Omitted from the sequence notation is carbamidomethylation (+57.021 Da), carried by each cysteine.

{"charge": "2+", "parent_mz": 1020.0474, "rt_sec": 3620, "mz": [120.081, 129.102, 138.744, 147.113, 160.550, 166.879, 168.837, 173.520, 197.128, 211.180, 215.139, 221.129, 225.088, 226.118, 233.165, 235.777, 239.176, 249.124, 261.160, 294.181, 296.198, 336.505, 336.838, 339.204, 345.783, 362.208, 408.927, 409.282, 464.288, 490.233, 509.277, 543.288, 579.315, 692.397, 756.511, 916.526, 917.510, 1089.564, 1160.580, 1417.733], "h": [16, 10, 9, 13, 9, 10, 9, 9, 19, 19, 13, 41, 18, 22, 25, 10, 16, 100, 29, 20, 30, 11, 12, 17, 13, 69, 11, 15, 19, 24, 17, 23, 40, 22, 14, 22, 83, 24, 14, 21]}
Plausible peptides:
1. TFLFIGTGLGDPQIN[Deamidated]GIFK (99%)
Formula: C97H147N21O27; Calculated mass: 2038.0775 Da; Mass error: +1.3 ppm; Share of listed intensity explained: 64%
Peak identities:
y1	147.113
y2	294.181
y4	464.288
y5	579.315
y6	692.397
y8	917.510
y10	1089.564
y14	1417.733
b2	249.124
b3	362.208
b4	509.277
y1-H2O	129.102
a2	221.129
internal-PQ	226.118
internal-FL-CO	233.165
internal-FL	261.160
internal-PQI	339.204
F immonium	120.081

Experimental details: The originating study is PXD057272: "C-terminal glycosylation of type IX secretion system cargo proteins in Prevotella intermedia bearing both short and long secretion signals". Derived from Prevotella intermedia ATCC 25611 = DSM 20706. Digested with trypsin. Instrument used: Orbitrap Fusion Lumos.